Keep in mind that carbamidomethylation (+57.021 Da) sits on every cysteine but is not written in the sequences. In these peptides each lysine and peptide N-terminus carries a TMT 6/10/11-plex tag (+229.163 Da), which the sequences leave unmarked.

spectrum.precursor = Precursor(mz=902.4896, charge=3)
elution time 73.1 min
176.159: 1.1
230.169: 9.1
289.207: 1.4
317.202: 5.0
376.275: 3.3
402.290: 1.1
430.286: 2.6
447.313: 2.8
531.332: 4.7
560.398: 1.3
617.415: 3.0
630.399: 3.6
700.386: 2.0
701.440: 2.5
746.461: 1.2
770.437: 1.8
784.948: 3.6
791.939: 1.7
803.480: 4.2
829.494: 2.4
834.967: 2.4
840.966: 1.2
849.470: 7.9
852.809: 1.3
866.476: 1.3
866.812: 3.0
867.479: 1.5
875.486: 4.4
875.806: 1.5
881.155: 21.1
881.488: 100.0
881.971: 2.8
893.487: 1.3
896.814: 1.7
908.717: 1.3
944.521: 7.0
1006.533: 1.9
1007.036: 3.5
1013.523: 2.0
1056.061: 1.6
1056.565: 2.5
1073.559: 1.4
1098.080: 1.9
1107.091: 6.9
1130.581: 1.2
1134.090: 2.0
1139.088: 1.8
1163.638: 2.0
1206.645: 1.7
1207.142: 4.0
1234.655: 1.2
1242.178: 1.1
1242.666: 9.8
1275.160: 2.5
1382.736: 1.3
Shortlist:
1. SITVAQDEGIRPNTTM(ox)EGLAK, 0.99
Modified residues: oxidation on M16
Molecular formula: C109[13C]8H199N29[15N]2O39S
Calculated monoisotopic mass: 2704.4471 Da
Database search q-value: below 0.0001
Species: Felis catus
Measured neutral mass: 2704.447 Da
Order not shown by the fragments: I10-R11, P12-T15
Peak assignments: 376.275 is y1; 447.313 is y2; 560.398 is y3; 617.415 is y4; 746.461 is y5; 893.487 is y6; 317.202 is b1; 430.286 is b2; 531.332 is b3; 630.399 is b4; 701.440 is b5; 829.494 is b6; 944.521 is b7; 1073.559 is b8; 1130.581 is b9; 700.386 is b11++; 875.486 is y6-H2O; 1382.736 is b11-NH3; 289.207 is a1; 402.290 is a2; 881.155 is precursor-CH4SO+++; 896.814 is precursor-NH3+++; 230.169 is tag ion

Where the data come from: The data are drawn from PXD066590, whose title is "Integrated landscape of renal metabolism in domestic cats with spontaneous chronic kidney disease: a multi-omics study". The specimen is from Felis catus. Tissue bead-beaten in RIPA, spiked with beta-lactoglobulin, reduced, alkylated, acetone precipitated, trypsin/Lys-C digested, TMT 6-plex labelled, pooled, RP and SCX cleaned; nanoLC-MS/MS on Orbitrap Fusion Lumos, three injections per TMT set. Cleavage enzyme: trypsin. The measurements were made on Orbitrap Fusion Lumos.